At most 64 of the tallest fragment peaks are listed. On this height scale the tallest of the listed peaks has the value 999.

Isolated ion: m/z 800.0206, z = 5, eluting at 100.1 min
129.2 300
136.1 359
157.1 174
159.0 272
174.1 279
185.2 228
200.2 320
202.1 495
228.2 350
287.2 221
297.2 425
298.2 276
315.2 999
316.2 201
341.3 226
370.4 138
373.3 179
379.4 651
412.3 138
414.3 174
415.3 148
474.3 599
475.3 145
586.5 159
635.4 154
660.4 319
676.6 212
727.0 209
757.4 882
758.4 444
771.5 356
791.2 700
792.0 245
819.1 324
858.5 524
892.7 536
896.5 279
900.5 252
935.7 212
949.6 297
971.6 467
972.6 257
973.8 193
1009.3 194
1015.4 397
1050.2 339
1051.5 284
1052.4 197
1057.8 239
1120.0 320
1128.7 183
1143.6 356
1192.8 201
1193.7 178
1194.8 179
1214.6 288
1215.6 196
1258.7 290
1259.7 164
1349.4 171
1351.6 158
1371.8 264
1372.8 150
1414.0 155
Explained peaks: y(3)+ 373.3 | y(4)+ 474.3 | y(5)+ 660.4 | y(6)+ 757.4 | y(6)++ 379.4 | y(10)+ 1214.6 | y(11)+ 1351.6 | y(11)++ 676.6 | y(12)++ 727.0 | y(14)++ 819.1 | y(15)++ 892.7 | y(19)++ 1128.7 | y(21)++ 1192.8 | y(28)+++ 1057.8 | y(30)+++ 1143.6 | y(32)+++ 1194.8 | b(2)+ 202.1 | b(3)+ 315.2 | b(4)+ 414.3 | b(20)++ 1050.2 | y(1)-H2O+ 157.1 | b(2)-NH3+ 185.2 | b(3)-H2O+ 297.2 | a(2)+ 174.1 | a(3)+ 287.2 | immonium Y 136.1 | immonium W 159.0 | y(4)+ M+1 475.3 | y(6)+ M+1 758.4
Likeliest peptide: NSLVGPAWQTGLHHLAGPVYIFAITHSLEQPWTTPR via the M+1 peak - 90%
Modifications: none | Monoisotopic mass: 3994.0642 Da | Explained intensity: 52% | Bond coverage: 17 of 35 | From protein: TELO2-interacting protein 2 (TTI2, Q6NXR4) | Observed mass: 3995.067 Da (M+1 peak) | Residues the ladder does not order: N1-S2, G5-P6, A7-W8, Q9-L15, A16-G17, P18-Y20, A23-I24, S27-Q30, T34-R36

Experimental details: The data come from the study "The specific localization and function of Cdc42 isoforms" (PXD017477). organism=Homo sapiens. Sample details: strain: HEK; material: cell lysate; extract: GFP-Trap immunoprecipitation, on-bead trypsin/LysC digest; time: 2 days after transfection. Digestion was done with trypsin. Acquisition details: instrument Orbitrap Fusion, fragmentation HCD. The fragment scans are low resolution (about ±0.5 m/z).